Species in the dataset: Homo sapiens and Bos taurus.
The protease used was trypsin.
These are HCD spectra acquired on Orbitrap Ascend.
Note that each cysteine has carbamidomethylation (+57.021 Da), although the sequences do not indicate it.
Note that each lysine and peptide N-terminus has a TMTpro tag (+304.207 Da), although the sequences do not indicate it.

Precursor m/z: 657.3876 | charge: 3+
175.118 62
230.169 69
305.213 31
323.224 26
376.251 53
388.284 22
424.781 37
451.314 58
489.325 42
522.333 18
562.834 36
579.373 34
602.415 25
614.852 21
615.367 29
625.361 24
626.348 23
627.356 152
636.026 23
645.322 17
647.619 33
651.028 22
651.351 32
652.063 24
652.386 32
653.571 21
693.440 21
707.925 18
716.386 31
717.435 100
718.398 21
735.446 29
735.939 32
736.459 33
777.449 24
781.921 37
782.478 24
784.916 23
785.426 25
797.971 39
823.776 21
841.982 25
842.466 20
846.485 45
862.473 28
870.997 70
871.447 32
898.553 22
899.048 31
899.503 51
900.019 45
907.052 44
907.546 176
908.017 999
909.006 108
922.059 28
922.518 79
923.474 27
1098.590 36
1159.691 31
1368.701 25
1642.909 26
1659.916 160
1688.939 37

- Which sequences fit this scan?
  AIIDEFEQKLR (prob. 99%)

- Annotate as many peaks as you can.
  {"y1": 175.118, "y4(2+)": 424.781, "y6(2+)": 562.834, "y7(2+)": 627.356, "y10(2+)": 797.971, "b1": 376.251, "b2": 489.325, "b3": 602.415, "b4": 717.435, "b5": 846.485, "b9(2+)": 841.982, "intact tag": 305.213}

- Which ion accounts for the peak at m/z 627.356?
  The signal at m/z 627.356 corresponds to y7(2+), namely the last 7 residues (EFEQKLR), charge 2+.

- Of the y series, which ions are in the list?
  y1, y4, y6, y7 and y10.

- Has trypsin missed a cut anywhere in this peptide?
  Number missed: 1, directly after K9.